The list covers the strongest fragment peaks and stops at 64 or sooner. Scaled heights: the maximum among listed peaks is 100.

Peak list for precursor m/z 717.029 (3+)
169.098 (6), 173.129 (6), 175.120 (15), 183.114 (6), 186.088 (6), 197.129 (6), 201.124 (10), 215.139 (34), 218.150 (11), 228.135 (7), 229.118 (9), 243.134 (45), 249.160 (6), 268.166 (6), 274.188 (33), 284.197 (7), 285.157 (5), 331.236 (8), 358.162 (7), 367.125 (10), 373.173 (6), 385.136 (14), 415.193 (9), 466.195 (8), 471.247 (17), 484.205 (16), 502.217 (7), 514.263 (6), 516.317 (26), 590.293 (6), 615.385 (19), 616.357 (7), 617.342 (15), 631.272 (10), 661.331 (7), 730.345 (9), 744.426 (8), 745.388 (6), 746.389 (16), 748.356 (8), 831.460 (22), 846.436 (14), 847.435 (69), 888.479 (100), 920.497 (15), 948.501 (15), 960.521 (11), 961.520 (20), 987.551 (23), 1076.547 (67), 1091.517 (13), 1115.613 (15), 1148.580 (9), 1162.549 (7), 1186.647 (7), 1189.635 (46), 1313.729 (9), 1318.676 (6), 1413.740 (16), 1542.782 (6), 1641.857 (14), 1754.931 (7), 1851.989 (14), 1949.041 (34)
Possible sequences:
#1 EGDTVFVSGAAGAVGSEVGQIAK: 99%
Modifications: none | Elemental formula: C92H149N25O34 | Cleavages seen: 12 of 22 | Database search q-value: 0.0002 | Taxon: Streptomyces rimosus | Precursor neutral mass: 2148.065 Da
Peak assignments: y2-NH3 at 201.12 | y2 at 218.15 | internal GAV at 228.14 | internal VGQ at 285.16 | y3 at 331.24 | internal GDTV at 373.17 | b4-H2O at 385.14 | b5-H2O at 484.21 | b5 at 502.22 | y5 at 516.32 | y6 at 615.39 | b6-H2O at 631.27 | b7-H2O at 730.35 | y7 at 744.43 | b7 at 748.36 | y8 at 831.46 | y9 at 888.48 | y10 at 987.55 | y12 at 1115.61 | b13 at 1162.55 | y13 at 1186.65

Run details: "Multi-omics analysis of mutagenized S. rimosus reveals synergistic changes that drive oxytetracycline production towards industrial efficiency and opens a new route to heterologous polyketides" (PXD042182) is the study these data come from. Species: Streptomyces rimosus subsp. rimosus. Conditions of this sample: material: cells. Protease used: trypsin. Analysis was carried out on Q Exactive HF. These are deconvoluted peaks, so an ion of higher charge, the precursor included, can appear at its 1+ m/z.